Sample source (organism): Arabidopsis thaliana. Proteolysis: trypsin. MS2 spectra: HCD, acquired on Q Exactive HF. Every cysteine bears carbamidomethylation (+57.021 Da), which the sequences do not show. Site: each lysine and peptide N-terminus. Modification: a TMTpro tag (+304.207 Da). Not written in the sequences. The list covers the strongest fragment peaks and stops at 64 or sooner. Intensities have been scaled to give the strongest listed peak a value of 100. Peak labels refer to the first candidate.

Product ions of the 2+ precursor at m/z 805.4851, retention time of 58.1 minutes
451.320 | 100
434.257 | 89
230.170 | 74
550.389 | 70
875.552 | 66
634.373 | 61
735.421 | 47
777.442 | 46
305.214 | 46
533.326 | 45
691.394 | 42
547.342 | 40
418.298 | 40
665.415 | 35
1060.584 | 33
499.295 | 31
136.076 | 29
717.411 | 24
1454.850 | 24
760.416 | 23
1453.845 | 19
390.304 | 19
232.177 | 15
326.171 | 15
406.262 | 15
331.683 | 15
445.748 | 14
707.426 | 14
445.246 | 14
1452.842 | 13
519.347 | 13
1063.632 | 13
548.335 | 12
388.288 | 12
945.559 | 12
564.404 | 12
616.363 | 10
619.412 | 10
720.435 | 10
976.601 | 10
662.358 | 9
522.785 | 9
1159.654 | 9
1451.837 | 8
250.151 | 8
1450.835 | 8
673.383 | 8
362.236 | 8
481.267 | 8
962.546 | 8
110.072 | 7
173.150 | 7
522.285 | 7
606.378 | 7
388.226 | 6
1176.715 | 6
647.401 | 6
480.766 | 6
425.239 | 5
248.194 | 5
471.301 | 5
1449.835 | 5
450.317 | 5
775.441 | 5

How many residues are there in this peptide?
9 residues in total.

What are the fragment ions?
* 451.320 = y1 +K
* 550.389 = y2 +V
* 665.415 = y3 +D
* 875.552 = y5 +PI
* 976.601 = y6 +T
* 1063.632 = y7 +S
* 1176.715 = y8 +I
* 434.257 = b1 +E
* 547.342 = b2 +I
* 634.373 = b3 +S
* 735.421 = b4 +T
* 945.559 = b6 +PI
* 1060.584 = b7 +D
* 1159.654 = b8 +V
* 647.401 = y3-H2O
* 616.363 = b3-H2O
* 717.411 = b4-H2O
* 406.262 = a1
* 519.347 = a2
* 606.378 = a3
* 707.426 = a4
* 326.171 = PID internal
* 425.239 = PIDV internal
* 305.214 = cleaved tag

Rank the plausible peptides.
* EISTPIDVK	0.99

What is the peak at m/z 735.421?
The peak at m/z 735.421 is assigned to b4, which represents the first 4 residues (EIST), charge 1+.